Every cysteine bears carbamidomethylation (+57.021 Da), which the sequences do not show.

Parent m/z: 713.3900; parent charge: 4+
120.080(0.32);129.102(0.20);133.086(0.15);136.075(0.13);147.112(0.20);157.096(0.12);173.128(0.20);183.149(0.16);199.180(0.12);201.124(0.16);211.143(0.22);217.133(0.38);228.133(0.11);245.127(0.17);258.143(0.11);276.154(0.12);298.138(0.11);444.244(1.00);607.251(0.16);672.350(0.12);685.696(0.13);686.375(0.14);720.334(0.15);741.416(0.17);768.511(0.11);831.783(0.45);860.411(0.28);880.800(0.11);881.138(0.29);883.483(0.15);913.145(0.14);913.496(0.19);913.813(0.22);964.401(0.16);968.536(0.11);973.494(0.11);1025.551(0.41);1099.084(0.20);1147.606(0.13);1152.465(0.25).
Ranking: {"LPFPIIDDRNRELAILLGMLDPAEK via the M+1 peak": "uncertain, 55%", "LPFPIIDDRN(deam)RELAILLGMLDPAEK": "outside chance, 35%"}
Deamidation and a 13C precursor both add about 1 Da.
Protein: Peroxiredoxin-6 (PRDX6, P30041); Precursor neutral mass: 2849.531 Da (M+1 peak)
What each peak is (first sequence):
444.244 y4
120.080 Imm-F
860.411 y8
211.143 b2
129.102 y1-H2O
147.112 y1
183.149 a2
883.483 y16-NH3 2+
672.350 y6
276.154 y2
298.138 int. PAE
258.143 y2-H2O
973.494 y9

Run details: The sample derives from Homo sapiens. Experimental condition: run type: fraction series; strain: HEK293; material: cells; dose: 1 mg peptide; fraction: 01. Proteins were proteolysed with trypsin. Fragment ions were generated by HCD.